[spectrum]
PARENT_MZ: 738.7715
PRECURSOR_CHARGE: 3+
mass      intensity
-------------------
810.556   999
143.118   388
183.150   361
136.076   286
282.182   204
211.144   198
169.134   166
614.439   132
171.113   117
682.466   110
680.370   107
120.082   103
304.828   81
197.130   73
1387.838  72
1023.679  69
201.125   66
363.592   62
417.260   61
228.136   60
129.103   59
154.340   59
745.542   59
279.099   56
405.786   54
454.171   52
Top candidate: GIPLAYAAASYLNVPVVIVRK (about even, 60%)
Ion assignments: y5+ (614.439) | y7+ (810.556) | y7++ (405.786) | y9+ (1023.679) | b2+ (171.113) | y1-H2O+ (129.103) | a2+ (143.118) | internal VP-CO (169.134) | internal IP-CO (183.150) | internal VP (197.130) | internal IP (211.144) | internal LN (228.136) | internal PLA (282.182) | imm Y (136.076)

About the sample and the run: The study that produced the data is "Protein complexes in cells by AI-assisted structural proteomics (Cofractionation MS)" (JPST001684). The sample material stems from Bacillus subtilis subsp. subtilis str. 168. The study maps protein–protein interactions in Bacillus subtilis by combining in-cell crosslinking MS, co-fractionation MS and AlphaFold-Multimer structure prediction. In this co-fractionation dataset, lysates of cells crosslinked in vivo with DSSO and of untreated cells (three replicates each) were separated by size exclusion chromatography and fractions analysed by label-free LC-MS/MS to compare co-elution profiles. Recorded for this sample: strain: 168. Digested with trypsin. Note that the instrument was Q Exactive.